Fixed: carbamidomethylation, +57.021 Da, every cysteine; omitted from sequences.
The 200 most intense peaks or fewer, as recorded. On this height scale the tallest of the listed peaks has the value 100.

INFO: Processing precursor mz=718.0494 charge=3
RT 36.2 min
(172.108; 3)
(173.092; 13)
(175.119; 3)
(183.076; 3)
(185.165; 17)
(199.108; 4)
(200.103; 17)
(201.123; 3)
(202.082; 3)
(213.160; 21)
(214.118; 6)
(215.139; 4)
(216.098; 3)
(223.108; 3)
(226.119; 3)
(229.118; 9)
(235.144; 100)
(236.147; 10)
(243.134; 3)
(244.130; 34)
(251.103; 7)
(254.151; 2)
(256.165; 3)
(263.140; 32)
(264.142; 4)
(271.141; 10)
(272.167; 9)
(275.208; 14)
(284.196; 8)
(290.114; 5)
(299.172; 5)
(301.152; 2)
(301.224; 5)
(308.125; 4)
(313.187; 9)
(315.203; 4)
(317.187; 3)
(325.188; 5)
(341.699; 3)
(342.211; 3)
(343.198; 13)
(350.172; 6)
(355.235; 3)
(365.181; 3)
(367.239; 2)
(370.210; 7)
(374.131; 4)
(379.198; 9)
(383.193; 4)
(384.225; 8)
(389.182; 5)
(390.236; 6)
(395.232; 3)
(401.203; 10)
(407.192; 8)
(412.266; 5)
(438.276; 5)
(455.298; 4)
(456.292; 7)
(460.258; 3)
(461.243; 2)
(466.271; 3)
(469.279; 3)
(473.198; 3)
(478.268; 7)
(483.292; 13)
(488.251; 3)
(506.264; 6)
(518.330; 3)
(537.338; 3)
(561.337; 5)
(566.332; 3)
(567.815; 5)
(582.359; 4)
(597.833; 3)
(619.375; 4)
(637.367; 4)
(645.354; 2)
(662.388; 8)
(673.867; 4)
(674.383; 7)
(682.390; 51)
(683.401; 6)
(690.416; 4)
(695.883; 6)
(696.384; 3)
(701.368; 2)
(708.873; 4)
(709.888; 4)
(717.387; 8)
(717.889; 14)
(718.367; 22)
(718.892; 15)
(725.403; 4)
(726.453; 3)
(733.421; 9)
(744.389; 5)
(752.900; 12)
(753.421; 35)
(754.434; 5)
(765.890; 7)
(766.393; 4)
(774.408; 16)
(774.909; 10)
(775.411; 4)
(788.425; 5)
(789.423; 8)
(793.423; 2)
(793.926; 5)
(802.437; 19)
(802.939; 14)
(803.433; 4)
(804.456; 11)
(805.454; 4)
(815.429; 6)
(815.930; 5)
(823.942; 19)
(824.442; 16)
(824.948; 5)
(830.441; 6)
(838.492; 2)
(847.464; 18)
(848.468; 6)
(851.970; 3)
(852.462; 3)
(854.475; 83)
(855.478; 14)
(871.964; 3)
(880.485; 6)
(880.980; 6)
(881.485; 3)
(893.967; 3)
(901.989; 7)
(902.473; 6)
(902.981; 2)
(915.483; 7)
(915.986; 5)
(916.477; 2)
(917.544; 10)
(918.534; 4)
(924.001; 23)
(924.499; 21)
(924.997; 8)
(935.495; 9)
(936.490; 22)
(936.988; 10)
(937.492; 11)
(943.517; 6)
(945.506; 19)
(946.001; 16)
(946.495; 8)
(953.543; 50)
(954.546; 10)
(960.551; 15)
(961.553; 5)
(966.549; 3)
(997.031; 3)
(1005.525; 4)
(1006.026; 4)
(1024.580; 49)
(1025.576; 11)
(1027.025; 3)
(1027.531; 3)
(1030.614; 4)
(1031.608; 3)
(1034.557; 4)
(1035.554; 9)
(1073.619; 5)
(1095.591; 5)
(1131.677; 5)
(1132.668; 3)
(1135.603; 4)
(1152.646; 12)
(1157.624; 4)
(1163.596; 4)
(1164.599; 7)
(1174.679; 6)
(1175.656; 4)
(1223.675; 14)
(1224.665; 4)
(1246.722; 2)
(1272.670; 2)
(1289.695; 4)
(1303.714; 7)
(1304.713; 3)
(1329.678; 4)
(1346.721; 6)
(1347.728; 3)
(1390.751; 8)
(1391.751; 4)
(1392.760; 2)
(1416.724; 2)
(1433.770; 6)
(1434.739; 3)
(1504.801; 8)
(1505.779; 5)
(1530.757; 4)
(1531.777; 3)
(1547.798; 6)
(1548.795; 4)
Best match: VYSGVVESGDTVLNP(ox)TKDKK, probability 0.35
Peak assignments: 235.14 a2, 244.13 internal SGV, 263.14 b2, 936.49 y18-H2O++, 823.94 y15++, 945.51 y18++, 946.00 y18++ M+1, 774.41 y14++, 824.44 y15++ M+1, 275.21 y2, 343.20 internal P(ox)TK, 937.49 y18-H2O++ M+2, 774.91 y14++ M+1, 236.15 a2 M+1, 936.99 y18-H2O++ M+1, 379.20 a4, 407.19 b4, 946.50 y18++ M+2, 901.99 y17++, 478.27 a5, 765.89 y14-NH3++, 1547.80 y14, 506.26 b5, 390.24 y3, 350.17 b3, 815.43 y15-NH3++, 824.95 y15++ M+2, 325.19 internal P(ox)TK-H2O, 290.11 internal YSG-H2O, 389.18 b4-H2O, 815.93 y15-NH3++ M+1, 1548.80 y14 M+1, 1530.76 y14-NH3, 766.39 y14-NH3++ M+1, 619.38 y5, 775.41 y14++ M+2, 264.14 b2 M+1, 308.13 internal YSG, 709.89 y13++, 488.25 b5-H2O, 226.12 internal SGV-H2O, 1027.53 y19++ M+1, 518.33 y4, 1027.03 y19++, 256.17 internal GVV, 701.37 y13-NH3++

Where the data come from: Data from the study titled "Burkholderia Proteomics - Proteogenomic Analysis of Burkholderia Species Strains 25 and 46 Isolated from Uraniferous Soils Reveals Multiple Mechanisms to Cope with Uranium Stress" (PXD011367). Source species: Burkholderia sp. H5.7(2011). Experimental condition: strain: SRS-46; genome: SAMN08567954; material: cells; treatment: untreated (no uranium); dose: 0 µM uranium; time: 1 day; medium: 4 M medium with 0.04% yeast extract. Proteolysis was carried out with trypsin. Instrument | Q Exactive.